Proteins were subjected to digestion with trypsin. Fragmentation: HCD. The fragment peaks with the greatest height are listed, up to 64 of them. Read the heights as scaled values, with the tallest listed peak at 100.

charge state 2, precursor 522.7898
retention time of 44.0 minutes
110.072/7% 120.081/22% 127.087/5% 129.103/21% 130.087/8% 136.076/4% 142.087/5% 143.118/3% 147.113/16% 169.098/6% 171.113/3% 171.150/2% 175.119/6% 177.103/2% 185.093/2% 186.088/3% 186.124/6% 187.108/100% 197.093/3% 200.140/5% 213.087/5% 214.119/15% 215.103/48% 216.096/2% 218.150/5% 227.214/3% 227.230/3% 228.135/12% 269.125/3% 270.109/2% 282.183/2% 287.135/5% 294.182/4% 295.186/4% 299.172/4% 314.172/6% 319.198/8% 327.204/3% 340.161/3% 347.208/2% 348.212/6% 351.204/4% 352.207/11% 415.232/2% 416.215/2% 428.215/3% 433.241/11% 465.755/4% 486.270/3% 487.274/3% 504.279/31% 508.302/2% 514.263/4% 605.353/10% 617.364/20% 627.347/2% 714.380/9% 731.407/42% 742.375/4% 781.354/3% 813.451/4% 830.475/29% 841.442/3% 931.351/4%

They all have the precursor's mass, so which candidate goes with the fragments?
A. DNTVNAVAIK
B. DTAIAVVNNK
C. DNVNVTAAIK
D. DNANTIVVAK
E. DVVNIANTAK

DVVNIANTAK (E). The b and y ion matches total 1 for A, 1 for B, 1 for C, 2 for D and 11 for E.

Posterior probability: 0.99
Identified fragments: 129.103 = y1-H2O, 130.087 = y1-NH3, 147.113 = y1, 186.088 = int AN, 186.124 = int VN-CO, 187.108 = a2, 197.093 = b2-H2O, 200.140 = y2-H2O, 214.119 = int VN, 215.103 = b2, 216.096 = int NT, 218.150 = y2, 228.135 = int NI, 269.125 = int ANT-H2O, 287.135 = int ANT, 299.172 = int NIA, 314.172 = b3, 319.198 = y3, 327.204 = int VNI, 415.232 = y4-H2O, 416.215 = y4-NH3, 428.215 = b4, 433.241 = y4, 486.270 = y5-H2O, 504.279 = y5, 617.364 = y6, 714.380 = y7-NH3, 731.407 = y7, 813.451 = y8-NH3, 830.475 = y8